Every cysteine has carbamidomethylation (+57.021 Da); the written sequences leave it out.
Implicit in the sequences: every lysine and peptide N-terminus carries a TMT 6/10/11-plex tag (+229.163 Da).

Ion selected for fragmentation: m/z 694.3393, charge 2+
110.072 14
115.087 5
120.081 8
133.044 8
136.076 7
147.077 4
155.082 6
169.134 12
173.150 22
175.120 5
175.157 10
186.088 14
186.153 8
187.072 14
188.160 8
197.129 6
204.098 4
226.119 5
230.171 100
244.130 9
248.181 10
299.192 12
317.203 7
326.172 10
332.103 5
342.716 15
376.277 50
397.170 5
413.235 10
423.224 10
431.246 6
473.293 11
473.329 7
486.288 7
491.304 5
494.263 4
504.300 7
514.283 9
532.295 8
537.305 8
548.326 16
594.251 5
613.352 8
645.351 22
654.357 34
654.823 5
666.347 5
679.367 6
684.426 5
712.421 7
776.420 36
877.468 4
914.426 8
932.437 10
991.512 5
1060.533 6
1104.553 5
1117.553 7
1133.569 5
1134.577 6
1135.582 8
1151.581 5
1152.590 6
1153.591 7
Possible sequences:
1. S[+79.9663]NTPMGDK (prob. 90%)
2. SNT[+79.9663]PMGDK (prob. 10%)
Modifications: phosphorylation on S1 | Chemical formula: C49[13C]8H97N12[15N]2O21PS | Theoretical neutral mass: 1386.6620 Da | Error: +1.5 ppm | Share of listed intensity explained: 41% | Protein: E3 ubiquitin-protein ligase UBR4 (Ubr4, A2AN08) | Taxon: Mus musculus | Neutral mass: 1386.664 Da | Residues the ladder does not order: none
Interpreted peaks for the leading candidate: cleaved tag 230.171, y1 376.277, b1 397.170, b2-H3PO4 413.235, y2-H2O 473.293, y2 491.304, b3-H3PO4 514.283, y3 548.326, b3-H2O 594.251, precursor-H3PO4 2+ 645.351, y4 679.367, y5 776.420, y6 877.468, b7-H3PO4 914.426, y7 991.512

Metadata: The sample originates from Mus musculus. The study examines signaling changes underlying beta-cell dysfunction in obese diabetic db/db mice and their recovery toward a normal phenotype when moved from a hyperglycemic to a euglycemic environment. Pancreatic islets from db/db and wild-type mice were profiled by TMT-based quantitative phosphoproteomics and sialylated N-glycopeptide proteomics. Experimental condition: strain: C57BL/6J; material: pancreatic islets.